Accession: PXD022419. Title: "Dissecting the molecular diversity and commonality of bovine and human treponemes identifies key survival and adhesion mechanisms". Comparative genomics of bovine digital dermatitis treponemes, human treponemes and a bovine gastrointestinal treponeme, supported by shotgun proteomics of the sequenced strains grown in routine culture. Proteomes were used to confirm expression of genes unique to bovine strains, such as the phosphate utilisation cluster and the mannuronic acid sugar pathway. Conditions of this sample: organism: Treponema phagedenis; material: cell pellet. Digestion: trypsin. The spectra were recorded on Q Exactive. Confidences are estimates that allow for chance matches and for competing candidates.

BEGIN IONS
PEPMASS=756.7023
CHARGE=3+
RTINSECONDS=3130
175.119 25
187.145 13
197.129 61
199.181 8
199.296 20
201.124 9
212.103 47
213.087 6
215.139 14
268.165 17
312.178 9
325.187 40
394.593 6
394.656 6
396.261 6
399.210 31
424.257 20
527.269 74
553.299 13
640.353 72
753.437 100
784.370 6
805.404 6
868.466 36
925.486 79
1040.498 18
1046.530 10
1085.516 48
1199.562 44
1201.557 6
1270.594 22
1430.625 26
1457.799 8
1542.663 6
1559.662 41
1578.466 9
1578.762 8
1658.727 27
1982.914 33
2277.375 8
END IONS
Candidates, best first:
- LTAPNLVEC[Carbamidomethyl]ANC[Carbamidomethyl]GN[Deamidated]LIQSHR	0.99
Modifications: carbamidomethylation on C9, carbamidomethylation on C12 and deamidation on N14 | Elemental formula: C93H154N30O32S2 | Precursor error: +2.8 ppm | Explained intensity: 86% | Order not fixed by the main ion series: L1-T2, P4-L6
Ion assignments:
| m/z | ion |
|---|---|
| 175.119 | y1 |
| 312.178 | y2 |
| 399.210 | y3 |
| 527.269 | y4 |
| 640.353 | y5 |
| 753.437 | y6 |
| 868.466 | y7 |
| 925.486 | y8 |
| 1085.516 | y9 |
| 1199.562 | y10 |
| 1270.594 | y11 |
| 1430.625 | y12 |
| 1559.662 | y13 |
| 1658.727 | y14 |
| 1982.914 | y17 |
| 215.139 | b2 |
| 197.129 | b2-H2O |
| 268.165 | b3-H2O |
| 187.145 | a2 |
| 212.103 | internal PN |
| 325.187 | internal PNL |
| 424.257 | internal PNLV |
| 553.299 | internal PNLVE |